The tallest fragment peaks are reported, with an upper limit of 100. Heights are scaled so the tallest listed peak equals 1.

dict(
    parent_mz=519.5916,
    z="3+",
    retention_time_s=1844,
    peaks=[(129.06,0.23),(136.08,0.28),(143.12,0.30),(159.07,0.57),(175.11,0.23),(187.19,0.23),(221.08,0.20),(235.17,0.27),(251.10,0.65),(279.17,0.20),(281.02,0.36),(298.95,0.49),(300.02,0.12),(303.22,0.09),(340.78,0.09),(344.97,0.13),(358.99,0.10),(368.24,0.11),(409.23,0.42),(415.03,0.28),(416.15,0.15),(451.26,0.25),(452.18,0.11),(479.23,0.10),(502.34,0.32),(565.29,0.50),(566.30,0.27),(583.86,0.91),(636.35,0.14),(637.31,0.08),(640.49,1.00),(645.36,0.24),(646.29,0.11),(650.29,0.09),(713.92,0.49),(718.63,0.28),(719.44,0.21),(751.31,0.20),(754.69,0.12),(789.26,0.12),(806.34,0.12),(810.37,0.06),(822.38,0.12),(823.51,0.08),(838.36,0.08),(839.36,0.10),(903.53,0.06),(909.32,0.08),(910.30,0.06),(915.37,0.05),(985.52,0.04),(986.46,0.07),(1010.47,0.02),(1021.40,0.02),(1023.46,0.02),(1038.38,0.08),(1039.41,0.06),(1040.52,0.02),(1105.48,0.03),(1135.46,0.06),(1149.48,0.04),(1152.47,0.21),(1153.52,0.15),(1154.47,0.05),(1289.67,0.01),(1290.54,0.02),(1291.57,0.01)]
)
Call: VAPHNESAWNYLR (confidence 99%)
Elemental formula: C70H101N21O20
Precursor error: -0.1 ppm
Explained peaks: 136.08 [imm(Y)], 143.12 [a2], 159.07 [imm(W)], 175.11 [y1], 368.24 [b7^2], 451.26 [y3], 565.29 [y4], 636.35 [y10-18^2], 645.36 [y10^2], 751.31 [y5], 806.34 [b8], 822.38 [y6], 823.51 [y6 M+1], 909.32 [y7], 910.30 [y7 M+1], 1038.38 [y8], 1039.41 [y8 M+1], 1135.46 [y9-17], 1152.47 [y9], 1153.52 [y9 M+1], 1289.67 [y10]

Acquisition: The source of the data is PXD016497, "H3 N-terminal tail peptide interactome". Species sampled: Xenopus laevis. The proteins had been digested by trypsin. Spectra from Orbitrap Fusion, fragmentation method HCD. Fragment masses are of low resolution, good to about 0.5 m/z.